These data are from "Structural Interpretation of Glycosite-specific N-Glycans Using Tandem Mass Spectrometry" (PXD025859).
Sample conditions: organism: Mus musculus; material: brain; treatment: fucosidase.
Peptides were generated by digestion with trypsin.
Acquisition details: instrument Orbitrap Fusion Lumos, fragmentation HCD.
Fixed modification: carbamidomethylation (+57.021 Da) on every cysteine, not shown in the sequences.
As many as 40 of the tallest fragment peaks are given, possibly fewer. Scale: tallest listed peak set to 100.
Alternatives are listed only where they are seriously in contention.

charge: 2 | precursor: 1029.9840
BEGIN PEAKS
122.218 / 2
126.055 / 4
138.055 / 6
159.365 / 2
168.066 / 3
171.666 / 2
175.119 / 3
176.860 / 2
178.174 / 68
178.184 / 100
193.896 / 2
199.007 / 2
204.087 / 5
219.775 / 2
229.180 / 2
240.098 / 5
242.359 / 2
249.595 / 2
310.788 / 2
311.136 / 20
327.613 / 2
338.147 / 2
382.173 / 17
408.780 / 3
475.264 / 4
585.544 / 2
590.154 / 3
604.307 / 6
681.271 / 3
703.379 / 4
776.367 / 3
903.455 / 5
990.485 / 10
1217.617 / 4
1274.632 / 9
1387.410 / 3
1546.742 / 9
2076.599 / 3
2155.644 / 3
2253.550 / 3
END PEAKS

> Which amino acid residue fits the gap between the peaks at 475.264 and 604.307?
gap=129.043; residue=glutamate (E); residue mass=129.043

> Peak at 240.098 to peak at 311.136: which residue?
Subtraction gives 71.038, which matches the residue mass of alanine (A) (71.037).

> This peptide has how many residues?
Its length is 20 residues.

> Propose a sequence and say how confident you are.
  (pyro)-QQAAMGSQGNLSAEVEQATR [0.99]

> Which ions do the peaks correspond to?
b3+ (311.14); b4+ (382.17); y9+ (990.49); y12+ (1274.63); y15+ (1546.74); y5+ (604.31); y8+ (903.46); b2+ (240.10); y4+ (475.26); y6+ (703.38); y11+ (1217.62); y1+ (175.12)

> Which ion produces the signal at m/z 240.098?
m/z 240.098 is assigned as b2+, that is, the first 2 residues (QQ), charge 1+.

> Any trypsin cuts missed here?
The peptide contains none.

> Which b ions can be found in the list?
b2, b3 and b4.

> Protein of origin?
V-type proton ATPase subunit G 2 (ATP6V1G2, O95670, Homo sapiens), residues 59 to 78 (shared; other genes: 2).